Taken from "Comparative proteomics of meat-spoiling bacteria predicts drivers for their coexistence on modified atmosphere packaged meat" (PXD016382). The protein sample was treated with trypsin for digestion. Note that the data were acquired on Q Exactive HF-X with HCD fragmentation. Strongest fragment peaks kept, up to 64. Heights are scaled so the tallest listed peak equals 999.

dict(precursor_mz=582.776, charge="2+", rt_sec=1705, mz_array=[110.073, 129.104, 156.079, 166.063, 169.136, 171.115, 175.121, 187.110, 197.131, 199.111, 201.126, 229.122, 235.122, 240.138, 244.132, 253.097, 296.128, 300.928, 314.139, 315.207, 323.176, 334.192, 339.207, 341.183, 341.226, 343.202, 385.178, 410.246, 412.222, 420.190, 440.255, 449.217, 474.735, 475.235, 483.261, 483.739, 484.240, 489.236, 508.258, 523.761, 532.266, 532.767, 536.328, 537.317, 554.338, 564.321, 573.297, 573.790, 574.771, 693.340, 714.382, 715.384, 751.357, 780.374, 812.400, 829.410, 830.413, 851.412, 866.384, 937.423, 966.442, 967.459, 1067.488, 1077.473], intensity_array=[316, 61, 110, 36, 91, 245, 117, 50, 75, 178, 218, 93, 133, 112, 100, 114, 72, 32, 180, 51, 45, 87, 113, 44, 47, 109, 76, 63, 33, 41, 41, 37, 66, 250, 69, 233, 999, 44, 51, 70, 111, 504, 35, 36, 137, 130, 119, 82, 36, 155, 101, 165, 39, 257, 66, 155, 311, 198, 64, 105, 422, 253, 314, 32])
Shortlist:
1. PTDASGQFADR	99%
Mods: none | Calculated monoisotopic mass: 1163.5207 Da | Order not shown by the fragments: G6-Q7, F8-D10
What each peak is: y9 966.442, y10 1067.488, y7 780.374, a2 171.115, y8 851.412, b3 314.139, b2 199.111, y6 693.340, y1 175.121, b4 385.178, b3-H2O 296.128, y4 508.258, int. SGQF 420.190